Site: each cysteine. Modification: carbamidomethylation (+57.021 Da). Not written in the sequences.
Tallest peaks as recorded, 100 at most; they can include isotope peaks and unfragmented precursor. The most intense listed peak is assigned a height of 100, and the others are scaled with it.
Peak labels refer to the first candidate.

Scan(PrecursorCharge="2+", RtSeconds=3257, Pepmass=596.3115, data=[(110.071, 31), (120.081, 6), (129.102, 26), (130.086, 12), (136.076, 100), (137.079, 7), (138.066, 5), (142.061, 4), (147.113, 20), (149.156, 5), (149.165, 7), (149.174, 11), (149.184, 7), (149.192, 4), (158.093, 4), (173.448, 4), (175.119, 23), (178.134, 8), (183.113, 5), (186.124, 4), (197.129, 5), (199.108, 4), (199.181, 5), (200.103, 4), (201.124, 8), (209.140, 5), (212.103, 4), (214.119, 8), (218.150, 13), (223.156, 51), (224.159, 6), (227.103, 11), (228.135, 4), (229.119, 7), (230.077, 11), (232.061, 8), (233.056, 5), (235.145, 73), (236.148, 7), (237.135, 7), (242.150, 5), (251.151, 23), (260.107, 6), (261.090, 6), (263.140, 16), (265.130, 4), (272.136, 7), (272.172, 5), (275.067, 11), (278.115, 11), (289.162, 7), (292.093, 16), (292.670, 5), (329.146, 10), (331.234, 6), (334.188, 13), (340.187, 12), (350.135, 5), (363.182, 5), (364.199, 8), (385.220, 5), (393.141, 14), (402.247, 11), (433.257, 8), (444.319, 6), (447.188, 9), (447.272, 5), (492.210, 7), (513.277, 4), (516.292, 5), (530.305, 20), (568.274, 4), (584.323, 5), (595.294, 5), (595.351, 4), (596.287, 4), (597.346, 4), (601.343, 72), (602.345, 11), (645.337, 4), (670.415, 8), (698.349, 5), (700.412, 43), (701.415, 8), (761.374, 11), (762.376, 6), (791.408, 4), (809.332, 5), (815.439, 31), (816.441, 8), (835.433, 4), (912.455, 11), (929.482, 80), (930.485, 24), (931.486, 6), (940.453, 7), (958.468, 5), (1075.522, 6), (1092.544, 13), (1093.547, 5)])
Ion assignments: y1 +R 175.119; y2 +N 289.162; y3 +L 402.247; y4 +Q 530.305; y5 +A 601.343; y6 +V 700.412; y7 +D 815.439; y8 +N 929.482; y9 +Y 1092.544; b2 +VY 263.140; b4 +ND 492.210; y1-NH3 158.093; y2-NH3 272.136; y3-NH3 385.220; y4-NH3 513.277; y8-NH3 912.455; y9-NH3 1075.522; a2 235.145; int AQ 200.103; int LN 228.135; int ND 230.077; int QL 242.150; int YN 278.115; int NDV 329.146; int YND 393.141; Y immonium 136.076; Y immonium M+1 137.079; a2 M+1 236.148; y5 M+1 602.345; y6 M+1 701.415; y7 M+1 816.441; y8 M+1 930.485; y8 M+2 931.486; y9 M+1 1093.547
Candidate peptides: {"VYNDVAQLNR": "confident, 99%"}
Modified residues: none
Elemental formula: C51H82N16O17
Calculated mass: 1190.6044 Da
Bond coverage: 9 of 9
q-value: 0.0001
From protein: DUF2207 domain-containing protein (HMPREF0397_0905, D5RCH0)
Residues: 131-140
Taxon: Fusobacterium nucleatum
Observed mass: 1190.608 Da

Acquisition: The sample derives from Fusobacterium nucleatum subsp. nucleatum ATCC 23726. Sample conditions: strain: ATCC 23726; material: cells; genome: NZ_CP028109.1. The enzyme used for digestion was trypsin. Fragmentation was carried out by HCD, with Orbitrap Fusion as the instrument.